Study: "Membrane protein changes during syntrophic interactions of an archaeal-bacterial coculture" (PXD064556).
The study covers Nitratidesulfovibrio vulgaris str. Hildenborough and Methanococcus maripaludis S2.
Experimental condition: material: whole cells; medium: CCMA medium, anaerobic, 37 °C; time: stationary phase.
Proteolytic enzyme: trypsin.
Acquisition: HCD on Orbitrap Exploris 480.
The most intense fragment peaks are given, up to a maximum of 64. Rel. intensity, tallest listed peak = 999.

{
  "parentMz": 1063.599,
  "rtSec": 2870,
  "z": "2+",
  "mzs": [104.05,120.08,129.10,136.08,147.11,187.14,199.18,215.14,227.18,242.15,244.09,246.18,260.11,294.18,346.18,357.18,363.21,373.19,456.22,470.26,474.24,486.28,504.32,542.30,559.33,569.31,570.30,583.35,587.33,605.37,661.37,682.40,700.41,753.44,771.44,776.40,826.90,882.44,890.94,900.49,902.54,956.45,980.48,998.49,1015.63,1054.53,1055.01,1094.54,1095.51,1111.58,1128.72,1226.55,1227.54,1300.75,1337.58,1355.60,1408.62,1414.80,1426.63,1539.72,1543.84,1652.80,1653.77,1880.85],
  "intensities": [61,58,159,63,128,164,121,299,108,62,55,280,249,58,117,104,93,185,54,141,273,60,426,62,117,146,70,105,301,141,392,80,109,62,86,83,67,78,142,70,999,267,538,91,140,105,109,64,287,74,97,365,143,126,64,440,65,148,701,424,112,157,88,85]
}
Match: LIENLENGDLIPSLTPLFK [very high]
Formula: C98H160N22O30 | Matched intensity: 35% | Bonds covered: 12 of 18 | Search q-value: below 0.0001 | Protein: Transcriptional regulator related protein (MMP0568, Q6LZQ6) | Taxon: Methanococcus maripaludis
Fragment matches:
147.11	y1+ +K
294.18	y2+ +F
504.32	y4+ +PL
605.37	y5+ +T
902.54	y8+ +PSL
1015.63	y9+ +I
1128.72	y10+ +L
1300.75	y12+ +GD
1414.80	y13+ +N
1543.84	y14+ +E
227.18	b2+ +LI
470.26	b4+ +EN
583.35	b5+ +L
998.49	b9+
129.10	y1-H2O+
980.48	b9-H2O+
1094.54	b10-NH3+
199.18	a2+
357.18	internal-IEN
120.08	Imm-F
Another precursor seems to contribute: TLMQLLAEMDGFDSRGDVK [z=2] - b2+ 215.14, y2+ 246.18, b3+ 346.18, b4+ 474.24, b5+ 587.33, y6+ 661.37, b6+ 700.41, b7+ 771.44, y7+ 776.40, b8+ 900.49, y10+ 1095.51, y11+ 1226.55, y12+ 1355.60, y13+ 1426.63, y14+ 1539.72, y15+ 1652.80, b17+ 1880.85